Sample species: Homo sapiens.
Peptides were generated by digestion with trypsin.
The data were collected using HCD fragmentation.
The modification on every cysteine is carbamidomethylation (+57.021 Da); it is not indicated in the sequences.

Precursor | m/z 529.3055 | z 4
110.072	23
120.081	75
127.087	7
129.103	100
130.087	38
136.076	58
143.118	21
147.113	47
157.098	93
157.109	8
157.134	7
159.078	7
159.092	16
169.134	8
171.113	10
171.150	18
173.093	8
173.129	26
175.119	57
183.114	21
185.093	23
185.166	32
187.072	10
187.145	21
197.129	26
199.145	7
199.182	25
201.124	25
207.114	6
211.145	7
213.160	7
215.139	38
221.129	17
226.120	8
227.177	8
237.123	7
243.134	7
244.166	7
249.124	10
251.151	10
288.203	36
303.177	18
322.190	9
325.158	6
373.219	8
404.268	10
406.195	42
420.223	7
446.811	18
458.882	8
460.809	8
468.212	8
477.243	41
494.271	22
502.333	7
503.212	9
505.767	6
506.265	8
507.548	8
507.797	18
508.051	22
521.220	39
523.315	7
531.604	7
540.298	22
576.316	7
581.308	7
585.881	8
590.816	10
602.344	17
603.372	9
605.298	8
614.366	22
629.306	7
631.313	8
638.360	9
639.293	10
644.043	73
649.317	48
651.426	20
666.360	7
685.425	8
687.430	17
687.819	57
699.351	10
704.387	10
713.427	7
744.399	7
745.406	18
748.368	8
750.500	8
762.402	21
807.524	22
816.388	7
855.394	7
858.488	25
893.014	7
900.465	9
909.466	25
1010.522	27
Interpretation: SPPKRGLVVGITFIKDSGDK
Certainty: 0.90
Modified residues: none | Monoisotopic mass: 2113.1895 Da | Precursor error: +1.6 ppm | Bonds covered: 10 of 19 | Protein match: KICSTOR complex protein kaptin (KPTN, Q9Y664) | Observed mass: 2113.193 Da | Residues whose order the peaks leave open: P3-V9, G10-I11, S17-D19
Peak labels: F immonium 120.081 | y1-18 129.103 | y1-17 130.087 | y1 147.113 | a2 157.098 | b2 185.093 | b6-18^2 303.177 | y6^2 325.158 | y4 406.195 | y5-18 503.212 | y9^2 505.767 | y19^4 507.548 | y19^4+i 507.797 | y19^4+2i 508.051 | y5 521.220 | y11^2 590.816 | b12^2 603.372 | y6-18 631.313 | y18^3 644.043 | y6 649.317 | y7-18 744.399 | y7 762.402 | y8 909.466 | y9 1010.522